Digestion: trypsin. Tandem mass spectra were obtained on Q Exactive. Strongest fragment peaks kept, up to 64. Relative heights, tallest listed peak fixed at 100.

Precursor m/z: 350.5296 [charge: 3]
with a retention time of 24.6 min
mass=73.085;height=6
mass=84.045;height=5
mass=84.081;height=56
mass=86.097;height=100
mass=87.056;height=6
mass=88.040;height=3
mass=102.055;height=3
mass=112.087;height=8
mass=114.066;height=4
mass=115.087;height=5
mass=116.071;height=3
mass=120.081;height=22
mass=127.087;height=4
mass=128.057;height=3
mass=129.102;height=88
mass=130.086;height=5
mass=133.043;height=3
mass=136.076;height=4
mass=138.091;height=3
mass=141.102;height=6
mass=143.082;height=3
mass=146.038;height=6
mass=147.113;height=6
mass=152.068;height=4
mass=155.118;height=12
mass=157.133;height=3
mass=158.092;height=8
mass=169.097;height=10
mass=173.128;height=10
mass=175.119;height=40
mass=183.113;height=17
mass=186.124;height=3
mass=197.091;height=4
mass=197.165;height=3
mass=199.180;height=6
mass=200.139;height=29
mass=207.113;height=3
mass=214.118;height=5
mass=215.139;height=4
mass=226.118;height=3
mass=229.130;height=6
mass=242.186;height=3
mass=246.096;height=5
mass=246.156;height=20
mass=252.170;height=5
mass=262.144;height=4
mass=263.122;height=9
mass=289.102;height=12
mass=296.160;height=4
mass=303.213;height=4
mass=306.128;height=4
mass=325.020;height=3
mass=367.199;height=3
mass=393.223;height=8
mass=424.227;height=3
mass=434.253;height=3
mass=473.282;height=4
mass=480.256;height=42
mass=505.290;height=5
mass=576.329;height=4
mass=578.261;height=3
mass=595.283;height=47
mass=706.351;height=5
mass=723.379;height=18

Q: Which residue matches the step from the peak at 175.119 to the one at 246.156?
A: Gap 71.037: alanine (A), residue mass 71.037.

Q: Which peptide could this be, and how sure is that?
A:
- VNLKDSFAR, very strong

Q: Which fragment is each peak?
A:
* 175.119 = y1
* 246.156 = y2
* 393.223 = y3
* 480.256 = y4
* 595.283 = y5
* 723.379 = y6
* 214.118 = b2
* 158.092 = y1-NH3
* 229.130 = y2-NH3
* 578.261 = y5-NH3
* 706.351 = y6-NH3
* 197.091 = b2-NH3
* 186.124 = a2
* 242.186 = int. LK
* 84.081 = immonium K-NH3
* 86.097 = immonium L/I
* 87.056 = immonium N
* 88.040 = immonium D
* 112.087 = immonium R-NH3
* 120.081 = immonium F

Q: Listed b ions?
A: b2.